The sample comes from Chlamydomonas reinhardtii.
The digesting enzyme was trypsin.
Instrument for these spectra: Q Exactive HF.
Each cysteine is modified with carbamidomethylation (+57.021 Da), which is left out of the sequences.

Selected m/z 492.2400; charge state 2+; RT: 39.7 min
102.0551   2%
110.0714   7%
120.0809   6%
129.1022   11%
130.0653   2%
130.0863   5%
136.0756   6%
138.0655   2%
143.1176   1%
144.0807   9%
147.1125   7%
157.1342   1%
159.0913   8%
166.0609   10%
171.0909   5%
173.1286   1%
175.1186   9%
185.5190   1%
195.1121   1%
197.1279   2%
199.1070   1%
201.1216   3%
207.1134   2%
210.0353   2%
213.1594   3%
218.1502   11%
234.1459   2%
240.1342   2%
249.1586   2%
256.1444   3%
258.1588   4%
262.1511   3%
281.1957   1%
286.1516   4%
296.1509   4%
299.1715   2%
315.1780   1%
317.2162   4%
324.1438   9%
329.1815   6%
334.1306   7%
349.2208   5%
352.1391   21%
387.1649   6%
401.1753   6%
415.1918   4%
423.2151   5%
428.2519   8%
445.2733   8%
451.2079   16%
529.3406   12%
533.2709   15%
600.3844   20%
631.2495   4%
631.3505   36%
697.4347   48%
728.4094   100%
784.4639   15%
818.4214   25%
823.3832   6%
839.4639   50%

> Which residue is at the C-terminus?
Lysine [K].

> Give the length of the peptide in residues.
Residue count: 7.

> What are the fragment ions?
147.1125 y1 +K, 218.1502 y2 +A, 533.2709 y4 +WE, 818.4214 y6 +WV, 166.0609 b1 +[Formyl]-H, 352.1391 b2 +W, 451.2079 b3 +V, 129.1022 y1-H2O, 130.0863 y1-NH3, 201.1216 y2-NH3, 329.1815 y3-H2O, 334.1306 b2-H2O, 138.0655 a1, 324.1438 a2, 423.2151 a3, 387.1649 int WEA, 102.0551 immonium E, 110.0714 immonium H, 159.0913 immonium W

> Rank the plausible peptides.
[Formyl]-HWVWEAK
Reliability: 90%